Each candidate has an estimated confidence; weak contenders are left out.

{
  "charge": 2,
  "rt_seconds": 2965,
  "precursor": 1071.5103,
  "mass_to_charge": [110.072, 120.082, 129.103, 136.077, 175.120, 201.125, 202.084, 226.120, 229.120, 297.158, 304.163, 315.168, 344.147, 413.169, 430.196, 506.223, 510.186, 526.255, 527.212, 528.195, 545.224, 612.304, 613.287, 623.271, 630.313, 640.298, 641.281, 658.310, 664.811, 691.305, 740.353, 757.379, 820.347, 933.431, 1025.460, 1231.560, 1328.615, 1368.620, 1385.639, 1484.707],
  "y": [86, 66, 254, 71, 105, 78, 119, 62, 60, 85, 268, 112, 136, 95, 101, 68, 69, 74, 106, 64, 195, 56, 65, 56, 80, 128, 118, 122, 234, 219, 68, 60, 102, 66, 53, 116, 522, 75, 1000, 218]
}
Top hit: NSLDDLVGPPSNLEGQSDER (99%)
Chemical formula: C87H140N26O37 | Precursor mass error: +8.8 ppm | Bonds covered: 14 of 19 | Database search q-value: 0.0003 | From protein: Nuclear receptor coactivator 3 (NCOA3, Q9Y6Q9) | Organism: Homo sapiens | Precursor neutral mass: 2141.006 Da | Order not shown by the fragments: N1-S2, P10-N12, G15-Q16, S17-D18
Peak identities: 175.120 is y1, 304.163 is y2, 506.223 is y4, 691.305 is y6, 820.347 is y7, 933.431 is y8, 1231.560 is y11, 1328.615 is y12, 664.811 is y12²⁺, 1385.639 is y13, 1484.707 is y14, 202.084 is b2, 315.168 is b3, 430.196 is b4, 545.224 is b5, 658.310 is b6, 757.379 is b7, 1368.620 is y13-NH3, 297.158 is b3-H2O, 413.169 is b4-NH3, 527.212 is b5-H2O, 528.195 is b5-NH3, 640.298 is b6-H2O, 641.281 is b6-NH3, 740.353 is b7-NH3, 630.313 is a6, 201.125 is int. SL, 229.120 is int. LD, 344.147 is int. LDD

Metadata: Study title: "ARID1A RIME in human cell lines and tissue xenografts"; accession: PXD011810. The biological source of the sample is Homo sapiens. Sample details: treatment: BRG1 immunoprecipitation; extract: chromatin-bound proteins (RIME); method: Q Exactive HF, data-dependent MS2, label-free. Peptides were generated by digestion with trypsin. Ions fragmented via HCD.